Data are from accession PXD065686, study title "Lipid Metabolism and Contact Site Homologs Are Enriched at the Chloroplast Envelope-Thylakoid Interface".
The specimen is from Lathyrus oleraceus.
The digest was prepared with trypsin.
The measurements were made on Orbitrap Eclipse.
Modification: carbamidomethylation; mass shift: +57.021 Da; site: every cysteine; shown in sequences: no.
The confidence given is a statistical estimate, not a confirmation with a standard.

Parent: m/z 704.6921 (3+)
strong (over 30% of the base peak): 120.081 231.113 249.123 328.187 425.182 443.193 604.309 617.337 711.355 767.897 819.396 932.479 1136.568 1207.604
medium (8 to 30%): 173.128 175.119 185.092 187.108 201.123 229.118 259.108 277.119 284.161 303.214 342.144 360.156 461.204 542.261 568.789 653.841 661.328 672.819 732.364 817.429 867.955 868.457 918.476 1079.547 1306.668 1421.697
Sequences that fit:
- EFTTVIDVAGFLSDGQEKR (high, 99%)
Mass error: +0.5 ppm
Bond coverage: 15 of 18
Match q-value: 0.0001
Protein: TPM domain-containing protein (KIW84_061990, A0A9D5A330)
Position in protein: 107-125
Ion assignments: {"120.08": "F immonium", "173.13": "int TV-CO", "175.12": "y1", "201.12": "int TV", "229.12": "int ID", "249.12": "a2", "259.11": "b2-H2O", "277.12": "b2", "303.21": "y2", "328.19": "int VID", "360.16": "b3-H2O", "461.20": "b4-H2O", "568.79": "y10^2", "604.31": "y11^2", "617.34": "y5", "653.84": "y12^2", "711.36": "y13^2", "732.36": "y6", "767.90": "y14^2", "817.43": "y15^2", "819.40": "y7", "867.96": "y16^2", "868.46": "y16^2 13C", "918.48": "y17^2", "932.48": "y8", "1079.55": "y9", "1136.57": "y10", "1207.60": "y11", "1306.67": "y12", "1421.70": "y13"}